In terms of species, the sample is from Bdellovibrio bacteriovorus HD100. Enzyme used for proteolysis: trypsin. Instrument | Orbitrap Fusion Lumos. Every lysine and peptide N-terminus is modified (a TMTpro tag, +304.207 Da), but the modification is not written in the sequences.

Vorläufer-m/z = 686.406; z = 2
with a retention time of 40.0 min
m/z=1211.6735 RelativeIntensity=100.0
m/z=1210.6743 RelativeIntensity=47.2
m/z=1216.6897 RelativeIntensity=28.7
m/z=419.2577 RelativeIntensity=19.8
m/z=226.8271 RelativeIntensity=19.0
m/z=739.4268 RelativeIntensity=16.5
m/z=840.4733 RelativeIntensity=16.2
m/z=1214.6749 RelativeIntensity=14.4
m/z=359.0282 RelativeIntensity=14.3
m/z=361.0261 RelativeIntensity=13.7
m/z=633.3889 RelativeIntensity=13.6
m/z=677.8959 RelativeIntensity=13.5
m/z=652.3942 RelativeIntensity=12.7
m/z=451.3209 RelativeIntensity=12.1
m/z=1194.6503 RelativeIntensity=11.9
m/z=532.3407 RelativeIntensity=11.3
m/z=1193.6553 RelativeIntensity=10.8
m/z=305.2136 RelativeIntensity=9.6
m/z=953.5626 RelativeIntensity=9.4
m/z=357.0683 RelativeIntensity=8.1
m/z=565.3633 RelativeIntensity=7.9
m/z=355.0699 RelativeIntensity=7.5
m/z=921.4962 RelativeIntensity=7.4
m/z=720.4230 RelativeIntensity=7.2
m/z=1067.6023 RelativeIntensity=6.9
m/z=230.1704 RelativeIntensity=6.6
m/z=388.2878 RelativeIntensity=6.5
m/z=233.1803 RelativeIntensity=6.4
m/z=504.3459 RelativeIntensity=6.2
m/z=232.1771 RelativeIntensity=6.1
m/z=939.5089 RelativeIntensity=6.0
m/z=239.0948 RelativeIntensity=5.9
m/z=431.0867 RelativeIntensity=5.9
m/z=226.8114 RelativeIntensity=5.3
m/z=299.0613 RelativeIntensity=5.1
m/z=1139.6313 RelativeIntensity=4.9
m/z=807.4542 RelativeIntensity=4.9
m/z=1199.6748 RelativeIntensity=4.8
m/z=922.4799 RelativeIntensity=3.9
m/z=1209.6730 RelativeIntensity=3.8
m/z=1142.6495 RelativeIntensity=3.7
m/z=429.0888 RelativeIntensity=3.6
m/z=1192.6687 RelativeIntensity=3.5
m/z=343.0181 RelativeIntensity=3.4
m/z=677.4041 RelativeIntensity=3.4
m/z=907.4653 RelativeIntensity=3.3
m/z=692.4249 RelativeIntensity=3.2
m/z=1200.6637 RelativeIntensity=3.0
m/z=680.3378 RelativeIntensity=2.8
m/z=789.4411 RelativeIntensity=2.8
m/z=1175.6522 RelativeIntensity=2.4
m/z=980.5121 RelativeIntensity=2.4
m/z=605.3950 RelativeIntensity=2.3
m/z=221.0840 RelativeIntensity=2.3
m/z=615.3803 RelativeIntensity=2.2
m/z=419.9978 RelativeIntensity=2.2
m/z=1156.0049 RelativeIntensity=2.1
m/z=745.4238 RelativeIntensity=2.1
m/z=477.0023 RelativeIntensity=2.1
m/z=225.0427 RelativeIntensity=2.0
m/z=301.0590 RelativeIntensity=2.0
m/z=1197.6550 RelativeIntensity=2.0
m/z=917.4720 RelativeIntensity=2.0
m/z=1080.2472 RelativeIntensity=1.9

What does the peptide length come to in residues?
Residue count: 7.

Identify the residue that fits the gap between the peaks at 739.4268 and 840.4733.
Delta = 101.0465; match: threonine (T) (residue mass 101.0477).

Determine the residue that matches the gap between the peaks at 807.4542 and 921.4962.
The gap is 114.0420, which matches asparagine (N), residue mass 114.0429.

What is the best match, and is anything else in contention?
NLTSSNK (0.99)

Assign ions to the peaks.
305.2136 [whole tag], 419.2577 [b1], 451.3209 [y1], 504.3459 [a2], 532.3407 [b2], 565.3633 [y2], 605.3950 [a3], 615.3803 [b3-H2O], 633.3889 [b3], 652.3942 [y3], 677.4041 [precursor-H2O++], 677.8959 [precursor-NH3++], 692.4249 [a4], 720.4230 [b4], 739.4268 [y4], 789.4411 [b5-H2O], 807.4542 [b5], 840.4733 [y5], 921.4962 [b6], 953.5626 [y6]